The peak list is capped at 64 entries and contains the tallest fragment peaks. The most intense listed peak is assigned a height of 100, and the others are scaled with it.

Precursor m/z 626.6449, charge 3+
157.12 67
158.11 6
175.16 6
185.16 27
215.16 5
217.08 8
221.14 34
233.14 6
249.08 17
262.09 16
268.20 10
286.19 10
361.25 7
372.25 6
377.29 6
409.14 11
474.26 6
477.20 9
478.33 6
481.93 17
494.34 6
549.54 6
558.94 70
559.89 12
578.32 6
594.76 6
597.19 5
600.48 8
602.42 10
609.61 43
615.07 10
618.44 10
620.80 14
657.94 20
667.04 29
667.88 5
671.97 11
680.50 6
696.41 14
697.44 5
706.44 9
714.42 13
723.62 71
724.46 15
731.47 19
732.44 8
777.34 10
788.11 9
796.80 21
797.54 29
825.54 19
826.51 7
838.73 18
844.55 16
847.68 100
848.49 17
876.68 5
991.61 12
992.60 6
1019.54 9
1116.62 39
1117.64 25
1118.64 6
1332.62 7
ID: AITFLDTPGHEAFTAMR, secure
Modified residues: none | Theoretical neutral mass: 1876.9142 Da | Error: -0.7 ppm | Share of listed intensity explained: 63% | Backbone bonds with an ion: 12 of 16 | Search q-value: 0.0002 | Taxon: Ruminiclostridium cellulolyticum | Precursor neutral mass: 1876.913 Da | Residues the ladder does not order: A1-I2, A12-T14, A15-M16
Annotated peaks: [(175.16, "y1 +R"), (377.29, "y3 +AM"), (696.41, "y6 +AFT"), (825.54, "y7 +E"), (481.93, "y8++ +H"), (1019.54, "y9 +G"), (1116.62, "y10 +P"), (558.94, "y10++"), (609.61, "y11++ +T"), (1332.62, "y12 +D"), (667.04, "y12++"), (723.62, "y13++ +L"), (796.80, "y14++ +F"), (847.68, "y15++ +T"), (185.16, "b2 +AI"), (286.19, "b3 +T"), (600.48, "y11-H2O++"), (657.94, "y12-H2O++"), (714.42, "y13-H2O++"), (788.11, "y14-H2O++"), (268.20, "b3-H2O"), (618.44, "b12-H2O++"), (157.12, "a2 or y1-H2O"), (620.80, "prec-H2O+++"), (697.44, "y6 M+1"), (826.51, "y7 M+1"), (1117.64, "y10 M+1")]

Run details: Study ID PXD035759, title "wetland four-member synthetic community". Experimental condition: organism: Ruminiclostridium cellulolyticum + Desulfovibrio vulgaris + Methanospirillum hungatei + Methanosaeta concilii; strain: H10 + Hildenborough + JF-1 + GP6; material: cells (quad-culture cell pellet); medium: modified VM medium with 10 g/L cellulose. Enzymatic digestion was performed using trypsin. The instrument in this experiment was LTQ Orbitrap Elite; ions were fragmented by HCD. Fragments were measured at unit resolution, so match them within 0.5 m/z.